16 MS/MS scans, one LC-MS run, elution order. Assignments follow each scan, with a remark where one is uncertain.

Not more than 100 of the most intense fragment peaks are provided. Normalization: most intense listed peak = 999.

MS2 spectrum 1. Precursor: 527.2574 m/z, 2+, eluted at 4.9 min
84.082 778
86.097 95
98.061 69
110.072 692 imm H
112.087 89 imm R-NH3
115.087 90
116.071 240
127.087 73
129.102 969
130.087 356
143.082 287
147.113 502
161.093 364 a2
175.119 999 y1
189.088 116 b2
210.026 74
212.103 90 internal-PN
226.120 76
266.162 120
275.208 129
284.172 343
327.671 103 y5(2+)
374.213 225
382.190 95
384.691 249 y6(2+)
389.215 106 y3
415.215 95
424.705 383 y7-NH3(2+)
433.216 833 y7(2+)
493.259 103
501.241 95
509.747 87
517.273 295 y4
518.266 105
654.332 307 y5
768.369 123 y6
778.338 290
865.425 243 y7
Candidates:
* STPNHQVDR | 99%

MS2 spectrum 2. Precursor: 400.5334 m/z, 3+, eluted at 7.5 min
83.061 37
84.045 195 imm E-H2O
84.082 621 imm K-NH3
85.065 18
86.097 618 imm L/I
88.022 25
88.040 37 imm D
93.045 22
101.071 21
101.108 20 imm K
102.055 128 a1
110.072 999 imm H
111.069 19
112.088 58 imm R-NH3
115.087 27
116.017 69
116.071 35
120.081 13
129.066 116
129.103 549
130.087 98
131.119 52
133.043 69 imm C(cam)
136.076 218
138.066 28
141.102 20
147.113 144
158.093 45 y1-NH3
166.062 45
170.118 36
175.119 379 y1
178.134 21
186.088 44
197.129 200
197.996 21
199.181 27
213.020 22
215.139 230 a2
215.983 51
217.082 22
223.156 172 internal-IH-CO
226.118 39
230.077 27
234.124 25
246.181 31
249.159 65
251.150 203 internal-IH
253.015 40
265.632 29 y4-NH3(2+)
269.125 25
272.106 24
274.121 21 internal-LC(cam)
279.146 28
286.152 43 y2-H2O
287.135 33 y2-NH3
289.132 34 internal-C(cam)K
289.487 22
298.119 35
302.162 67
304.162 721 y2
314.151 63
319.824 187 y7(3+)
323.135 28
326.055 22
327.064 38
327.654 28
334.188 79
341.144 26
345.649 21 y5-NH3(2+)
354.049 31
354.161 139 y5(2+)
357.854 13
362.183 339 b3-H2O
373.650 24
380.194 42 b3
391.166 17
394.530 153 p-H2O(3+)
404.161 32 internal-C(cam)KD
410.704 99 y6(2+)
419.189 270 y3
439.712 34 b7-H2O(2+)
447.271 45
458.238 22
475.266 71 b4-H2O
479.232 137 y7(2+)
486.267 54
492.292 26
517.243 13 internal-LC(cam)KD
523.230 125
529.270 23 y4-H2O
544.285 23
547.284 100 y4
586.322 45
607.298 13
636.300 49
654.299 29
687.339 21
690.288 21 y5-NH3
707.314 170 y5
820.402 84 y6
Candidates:
* EIHLC(cam)KDER | 99%

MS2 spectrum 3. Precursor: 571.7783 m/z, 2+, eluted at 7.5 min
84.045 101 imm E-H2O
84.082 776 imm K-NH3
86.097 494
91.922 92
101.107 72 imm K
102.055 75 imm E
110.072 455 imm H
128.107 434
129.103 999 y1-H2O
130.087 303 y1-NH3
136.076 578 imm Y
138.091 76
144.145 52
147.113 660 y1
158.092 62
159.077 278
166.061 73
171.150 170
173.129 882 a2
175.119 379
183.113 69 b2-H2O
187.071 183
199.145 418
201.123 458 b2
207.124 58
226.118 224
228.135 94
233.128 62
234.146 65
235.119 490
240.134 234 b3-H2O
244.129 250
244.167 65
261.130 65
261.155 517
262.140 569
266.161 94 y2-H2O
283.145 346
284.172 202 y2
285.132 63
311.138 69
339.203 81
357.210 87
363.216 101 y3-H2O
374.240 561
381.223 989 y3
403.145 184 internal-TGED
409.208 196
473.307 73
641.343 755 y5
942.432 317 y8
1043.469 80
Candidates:
* VTGEDPYPHK | 99%

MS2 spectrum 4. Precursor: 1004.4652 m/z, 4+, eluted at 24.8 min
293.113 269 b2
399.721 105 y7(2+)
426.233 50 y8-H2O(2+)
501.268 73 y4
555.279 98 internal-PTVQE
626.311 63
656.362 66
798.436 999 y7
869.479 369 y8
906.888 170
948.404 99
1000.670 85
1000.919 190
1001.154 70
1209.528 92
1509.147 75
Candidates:
* YEVSKSEM(ox)ENQEQIEESKEQESSSGGSLAPTVQEPK | 60%

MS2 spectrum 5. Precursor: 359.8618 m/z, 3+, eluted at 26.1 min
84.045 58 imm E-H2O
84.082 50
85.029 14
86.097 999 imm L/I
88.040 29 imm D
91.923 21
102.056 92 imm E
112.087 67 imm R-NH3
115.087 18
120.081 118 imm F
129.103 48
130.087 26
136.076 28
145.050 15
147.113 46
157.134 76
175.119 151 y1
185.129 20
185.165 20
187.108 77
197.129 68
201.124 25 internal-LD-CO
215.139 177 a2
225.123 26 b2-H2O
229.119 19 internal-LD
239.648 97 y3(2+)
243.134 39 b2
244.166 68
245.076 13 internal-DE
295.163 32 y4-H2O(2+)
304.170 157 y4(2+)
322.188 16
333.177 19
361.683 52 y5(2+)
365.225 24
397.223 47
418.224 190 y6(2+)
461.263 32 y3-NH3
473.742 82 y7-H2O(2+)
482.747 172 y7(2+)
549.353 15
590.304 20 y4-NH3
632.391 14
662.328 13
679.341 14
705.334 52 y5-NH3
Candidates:
* LELDEFRR | 99%

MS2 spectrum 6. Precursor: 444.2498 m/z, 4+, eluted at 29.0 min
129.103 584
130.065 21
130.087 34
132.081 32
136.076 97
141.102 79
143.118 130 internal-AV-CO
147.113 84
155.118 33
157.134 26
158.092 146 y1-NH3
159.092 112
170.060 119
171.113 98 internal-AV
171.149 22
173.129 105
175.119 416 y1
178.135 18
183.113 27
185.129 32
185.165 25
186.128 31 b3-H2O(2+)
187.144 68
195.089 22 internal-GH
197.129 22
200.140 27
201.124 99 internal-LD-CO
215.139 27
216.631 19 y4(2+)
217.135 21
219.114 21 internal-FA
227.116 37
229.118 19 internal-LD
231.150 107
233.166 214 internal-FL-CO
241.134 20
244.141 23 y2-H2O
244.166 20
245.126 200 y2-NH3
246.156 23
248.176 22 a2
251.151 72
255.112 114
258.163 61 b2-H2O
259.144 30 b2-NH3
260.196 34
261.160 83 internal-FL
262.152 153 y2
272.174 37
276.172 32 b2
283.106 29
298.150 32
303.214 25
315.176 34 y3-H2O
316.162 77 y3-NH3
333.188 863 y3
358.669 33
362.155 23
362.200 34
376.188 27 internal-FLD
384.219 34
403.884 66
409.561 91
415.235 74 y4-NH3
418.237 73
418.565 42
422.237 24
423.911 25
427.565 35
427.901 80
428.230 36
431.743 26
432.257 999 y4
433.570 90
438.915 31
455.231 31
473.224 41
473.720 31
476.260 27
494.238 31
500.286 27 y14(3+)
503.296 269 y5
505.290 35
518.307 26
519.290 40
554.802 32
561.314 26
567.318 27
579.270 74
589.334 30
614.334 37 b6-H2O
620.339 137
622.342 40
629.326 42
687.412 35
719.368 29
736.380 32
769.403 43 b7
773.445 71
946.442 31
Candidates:
* KFLDAGHKLNFAVASR | 90%

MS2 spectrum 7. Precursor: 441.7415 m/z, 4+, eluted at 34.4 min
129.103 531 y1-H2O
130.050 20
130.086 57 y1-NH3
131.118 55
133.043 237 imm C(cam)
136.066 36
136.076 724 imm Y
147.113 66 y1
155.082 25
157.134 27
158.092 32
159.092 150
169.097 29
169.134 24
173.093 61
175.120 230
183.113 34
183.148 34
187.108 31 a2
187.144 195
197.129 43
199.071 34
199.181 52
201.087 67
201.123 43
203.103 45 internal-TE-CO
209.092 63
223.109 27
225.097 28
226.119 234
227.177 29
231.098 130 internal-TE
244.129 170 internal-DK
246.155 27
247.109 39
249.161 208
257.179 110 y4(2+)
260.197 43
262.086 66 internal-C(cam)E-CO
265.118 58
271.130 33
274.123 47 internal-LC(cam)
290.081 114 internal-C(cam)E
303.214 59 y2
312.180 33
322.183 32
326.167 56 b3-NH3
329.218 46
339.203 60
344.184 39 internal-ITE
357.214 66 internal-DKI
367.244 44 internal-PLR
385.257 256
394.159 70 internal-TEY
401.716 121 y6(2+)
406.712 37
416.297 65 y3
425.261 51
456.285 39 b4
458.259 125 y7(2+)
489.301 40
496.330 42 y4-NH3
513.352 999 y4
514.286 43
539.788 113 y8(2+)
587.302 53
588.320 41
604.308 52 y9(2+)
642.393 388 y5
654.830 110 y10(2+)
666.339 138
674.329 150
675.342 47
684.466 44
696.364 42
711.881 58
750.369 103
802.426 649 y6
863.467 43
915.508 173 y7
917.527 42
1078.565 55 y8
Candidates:
* VDKITEYLC(cam)EPLRK | 99%

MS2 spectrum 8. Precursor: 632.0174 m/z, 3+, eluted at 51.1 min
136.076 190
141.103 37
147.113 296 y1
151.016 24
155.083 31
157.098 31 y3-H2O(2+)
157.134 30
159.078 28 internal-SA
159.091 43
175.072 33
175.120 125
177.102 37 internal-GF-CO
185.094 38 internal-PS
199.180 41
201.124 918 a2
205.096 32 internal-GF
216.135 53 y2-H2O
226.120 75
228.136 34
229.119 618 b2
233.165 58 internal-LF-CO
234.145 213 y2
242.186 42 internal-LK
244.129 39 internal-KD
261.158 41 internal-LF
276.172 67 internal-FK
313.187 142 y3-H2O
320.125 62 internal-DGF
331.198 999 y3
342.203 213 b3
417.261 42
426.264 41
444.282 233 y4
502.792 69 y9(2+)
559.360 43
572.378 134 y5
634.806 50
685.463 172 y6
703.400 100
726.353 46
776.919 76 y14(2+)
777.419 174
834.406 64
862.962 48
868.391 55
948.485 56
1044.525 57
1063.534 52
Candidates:
* DLLFKDSADGFLKIPSK | 99%

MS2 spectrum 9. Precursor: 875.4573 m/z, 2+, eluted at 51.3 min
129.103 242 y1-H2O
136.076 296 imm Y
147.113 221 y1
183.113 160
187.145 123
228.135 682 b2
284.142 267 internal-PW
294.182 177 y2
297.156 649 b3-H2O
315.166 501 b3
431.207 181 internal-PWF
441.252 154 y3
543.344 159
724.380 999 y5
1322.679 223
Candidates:
* LNSIGSYYKPWFFK | 99%

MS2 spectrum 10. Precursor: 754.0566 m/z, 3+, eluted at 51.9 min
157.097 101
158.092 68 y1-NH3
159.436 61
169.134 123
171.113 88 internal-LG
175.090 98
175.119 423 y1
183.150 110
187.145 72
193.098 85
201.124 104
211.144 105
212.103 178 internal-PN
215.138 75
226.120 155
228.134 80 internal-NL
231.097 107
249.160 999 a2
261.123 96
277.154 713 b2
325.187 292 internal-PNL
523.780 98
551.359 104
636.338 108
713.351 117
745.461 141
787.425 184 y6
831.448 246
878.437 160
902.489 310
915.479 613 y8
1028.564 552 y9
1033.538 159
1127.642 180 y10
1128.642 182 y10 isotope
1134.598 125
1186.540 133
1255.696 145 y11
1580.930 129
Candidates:
* YLMASDPNLQVLGAAYIQHR | 90%

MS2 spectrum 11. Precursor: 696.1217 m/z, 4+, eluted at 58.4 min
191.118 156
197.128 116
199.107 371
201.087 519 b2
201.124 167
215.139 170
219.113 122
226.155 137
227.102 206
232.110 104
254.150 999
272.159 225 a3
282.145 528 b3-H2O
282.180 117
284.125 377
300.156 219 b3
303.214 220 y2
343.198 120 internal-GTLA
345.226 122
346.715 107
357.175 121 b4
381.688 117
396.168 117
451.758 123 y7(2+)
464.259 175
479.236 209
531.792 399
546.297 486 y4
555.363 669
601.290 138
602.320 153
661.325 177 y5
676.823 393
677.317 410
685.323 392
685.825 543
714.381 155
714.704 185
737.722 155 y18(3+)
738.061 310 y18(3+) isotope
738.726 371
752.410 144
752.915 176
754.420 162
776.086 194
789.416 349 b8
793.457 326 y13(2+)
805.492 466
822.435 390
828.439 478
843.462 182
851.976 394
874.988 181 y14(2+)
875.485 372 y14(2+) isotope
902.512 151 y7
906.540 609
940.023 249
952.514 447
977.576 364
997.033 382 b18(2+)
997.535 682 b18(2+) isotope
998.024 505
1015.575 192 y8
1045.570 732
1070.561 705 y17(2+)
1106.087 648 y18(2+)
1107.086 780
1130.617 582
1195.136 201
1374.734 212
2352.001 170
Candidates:
* (ac)-ASVGTLAFDEYGRPFLIIKDQDRK | 99%

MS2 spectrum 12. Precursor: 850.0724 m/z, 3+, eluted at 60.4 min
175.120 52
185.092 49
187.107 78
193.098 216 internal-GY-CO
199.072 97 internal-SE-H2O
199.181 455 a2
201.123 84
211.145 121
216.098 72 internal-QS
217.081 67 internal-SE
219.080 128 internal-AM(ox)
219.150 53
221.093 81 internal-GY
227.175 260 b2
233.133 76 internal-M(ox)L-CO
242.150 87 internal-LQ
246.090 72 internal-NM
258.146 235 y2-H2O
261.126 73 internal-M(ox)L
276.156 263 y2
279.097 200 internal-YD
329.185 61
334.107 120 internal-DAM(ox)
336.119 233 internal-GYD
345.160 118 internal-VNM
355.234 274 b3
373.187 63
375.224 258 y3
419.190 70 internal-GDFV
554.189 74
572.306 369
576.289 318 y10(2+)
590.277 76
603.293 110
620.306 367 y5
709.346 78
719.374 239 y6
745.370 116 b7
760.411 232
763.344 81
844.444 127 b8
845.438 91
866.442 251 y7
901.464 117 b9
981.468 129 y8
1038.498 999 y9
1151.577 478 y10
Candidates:
* ILQSSSEVGYDAM(ox)LGDFVNMVEK | 99%

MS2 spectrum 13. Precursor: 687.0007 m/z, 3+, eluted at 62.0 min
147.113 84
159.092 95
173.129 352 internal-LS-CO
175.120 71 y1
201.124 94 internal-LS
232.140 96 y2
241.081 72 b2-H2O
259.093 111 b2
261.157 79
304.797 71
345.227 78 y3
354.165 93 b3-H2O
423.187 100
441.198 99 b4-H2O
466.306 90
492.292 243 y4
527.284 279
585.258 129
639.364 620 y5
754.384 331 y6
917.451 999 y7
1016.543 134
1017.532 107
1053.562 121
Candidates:
* EELSPASSGNAVYDFFIGR | 90%

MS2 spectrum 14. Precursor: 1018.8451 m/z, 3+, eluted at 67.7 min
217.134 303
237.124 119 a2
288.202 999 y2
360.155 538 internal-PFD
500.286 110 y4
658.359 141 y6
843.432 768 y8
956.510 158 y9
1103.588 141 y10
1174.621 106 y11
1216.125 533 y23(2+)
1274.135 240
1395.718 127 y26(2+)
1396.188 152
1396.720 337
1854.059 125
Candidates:
* YTPFDPTSEGQRASVIMAFIGQSAPDIR | 90%

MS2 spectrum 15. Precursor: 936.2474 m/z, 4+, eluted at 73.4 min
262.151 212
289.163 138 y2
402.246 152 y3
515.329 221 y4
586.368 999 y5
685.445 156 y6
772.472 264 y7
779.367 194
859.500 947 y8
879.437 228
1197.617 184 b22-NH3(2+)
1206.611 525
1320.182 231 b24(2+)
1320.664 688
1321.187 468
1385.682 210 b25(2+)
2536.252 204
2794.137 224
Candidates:
* ELATLQQQSPEHSLTHPELTVAVEMLSSVALINR | 90%

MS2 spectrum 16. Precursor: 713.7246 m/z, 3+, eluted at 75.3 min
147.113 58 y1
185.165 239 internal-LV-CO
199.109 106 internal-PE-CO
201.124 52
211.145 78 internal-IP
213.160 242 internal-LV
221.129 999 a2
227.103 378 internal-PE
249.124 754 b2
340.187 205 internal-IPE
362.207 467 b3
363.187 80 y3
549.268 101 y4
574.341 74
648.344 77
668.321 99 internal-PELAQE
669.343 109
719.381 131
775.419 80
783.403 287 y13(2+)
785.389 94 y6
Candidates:
* TFLVIPELAQELHVWTDK | 90%

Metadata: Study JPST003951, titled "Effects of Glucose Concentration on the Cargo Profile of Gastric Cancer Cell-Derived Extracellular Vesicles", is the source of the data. The biological source of the sample is Mus musculus. The study asks how glucose availability shapes the cargo of extracellular vesicles released by gastric cancer cells. GAN-KP mouse gastric cancer cells were cultured in normal glucose, high glucose or long-term high glucose (a model of chronic diabetes), and EVs from the conditioned media were profiled by proteomics and transcriptomics. EVs isolated from conditioned media of GAN-KP cells; proteins analysed by LC-MS/MS on a Q Exactive and searched against SwissProt Mus musculus. Experimental condition: strain: GAN-KP gastric cancer cells; material: extracellular vesicles from conditioned medium. Protein cleavage by trypsin. MS/MS acquired on Q Exactive.